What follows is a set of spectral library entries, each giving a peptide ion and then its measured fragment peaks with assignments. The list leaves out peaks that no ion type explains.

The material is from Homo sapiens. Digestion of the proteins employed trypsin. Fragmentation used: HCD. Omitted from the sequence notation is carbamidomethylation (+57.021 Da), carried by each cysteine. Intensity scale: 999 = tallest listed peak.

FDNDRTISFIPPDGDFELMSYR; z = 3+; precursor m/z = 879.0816
    [120.081,221] [Imm-F]
    [136.076,39] [Imm-Y]
    [173.128,12] [internal IS-CO]
    [175.119,52] [y1]
    [183.149,13] [internal IP-CO]
    [185.092,19] [internal PD-CO]
    [187.144,19] [internal TI-CO]
    [201.123,14] [internal IS]
    [211.144,16] [internal IP]
    [213.087,22] [internal PD]
    [215.139,15] [internal TI]
    [235.107,28] [a2]
    [263.102,12] [b2]
    [310.140,30] [internal PPD]
    [338.179,12] [y2]
    [385.132,20] [internal PDGD]
    [425.213,32] [y3]
    [466.216,18] [b8-H2O++]
    [475.221,16] [b8++]
    [482.187,46] [internal PPDGD]
    [548.754,12] [b9++]
    [556.253,27] [y4]
    [665.292,129] [y11++]
    [669.338,53] [y5]
    [704.812,13] [y12-H2O++]
    [705.312,17] [y12-H2O++ 13C]
    [713.819,999] [y12++]
    [798.383,36] [y6]
    [834.405,22] [a7]
    [862.406,24] [b7]
    [931.424,34] [b8-H2O]
    [945.449,77] [y7]
    [949.435,54] [b8]
    [1068.512,63] [a9]
    [1078.500,12] [b9-H2O]
    [1079.502,14] [b9-H2O 13C]
    [1096.504,232] [b9]
    [1117.497,77] [y9]
    [1181.595,205] [a10]
    [1209.589,304] [b10]
    [1232.524,51] [y10]
    [1329.578,135] [y11]
    [1426.631,185] [y12]
Probability: 0.90

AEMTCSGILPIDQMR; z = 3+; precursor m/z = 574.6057
    [101.071,47] [Imm-Q]
    [102.056,78] [Imm-E]
    [104.053,44] [Imm-M]
    [133.043,30] [Imm-C(cam)]
    [173.092,100] [a2]
    [175.119,80] [y1]
    [183.149,151] [internal LP-CO]
    [201.087,94] [b2]
    [211.143,37] [internal LP]
    [305.092,27] [internal CSG]
    [380.195,327] [y6++]
    [418.177,28] [internal CSGI]
    [434.218,141] [y3]
    [436.737,33] [y7++]
    [493.280,32] [y8++]
    [549.245,230] [y4]
    [662.329,166] [y5]
    [737.258,85] [b7]
    [742.354,40] [y6-NH3]
    [759.382,999] [y6]
    [850.338,65] [b8]
    [872.467,109] [y7]
Probability: 0.99

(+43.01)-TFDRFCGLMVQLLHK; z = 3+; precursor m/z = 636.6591
    [104.053,672] [Imm-M]
    [110.072,314] [Imm-H]
    [120.081,829] [Imm-F]
    [129.103,71] [y1-H2O]
    [145.061,297] [b1]
    [147.114,173] [y1]
    [199.181,99] [internal LL-CO]
    [227.176,112] [internal LL]
    [228.134,99] [internal VQ]
    [251.150,90] [internal LH]
    [266.161,225] [y2-H2O]
    [284.171,513] [y2]
    [369.238,97] [y6++]
    [397.256,165] [y3]
    [434.756,224] [y7++]
    [510.338,263] [y4]
    [621.377,276] [y5-NH3]
    [638.400,643] [y5]
    [737.466,775] [y6]
    [751.404,82] [y12++]
    [808.918,101] [y13++]
    [868.509,676] [y7]
    [882.468,324] [y14++]
    [927.377,999] [b7]
    [1012.461,98] [a8]
    [1040.462,723] [b8]
    [1171.512,344] [b9]
Probability: 0.99

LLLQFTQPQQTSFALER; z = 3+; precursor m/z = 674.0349
    [101.071,256] [Imm-Q]
    [102.055,77] [Imm-E]
    [120.081,999] [Imm-F]
    [157.134,79] [internal AL-CO]
    [175.119,145] [y1]
    [185.128,110] [internal AL]
    [191.118,81] [internal FA-CO]
    [199.181,349] [a2]
    [219.113,84] [internal FA]
    [226.119,369] [internal QP]
    [227.176,375] [b2]
    [230.113,75] [internal TQ]
    [242.150,217] [internal LQ]
    [318.181,126] [y5++]
    [340.258,72] [b3]
    [354.177,191] [internal QPQ]
    [355.236,77] [internal LLQ]
    [389.218,76] [internal LQF]
    [417.247,90] [y3]
    [468.318,91] [b4]
    [488.282,207] [y4]
    [580.290,202] [y10-NH3++]
    [588.803,290] [y10++]
    [635.352,259] [y5]
    [722.384,411] [y6]
    [823.431,604] [y7]
    [933.481,82] [y8-H2O]
    [934.471,126] [y8-NH3]
    [951.490,584] [y8]
    [1062.524,74] [y9-NH3]
    [1079.547,85] [y9]
    [1176.596,321] [y10]
Probability: 0.99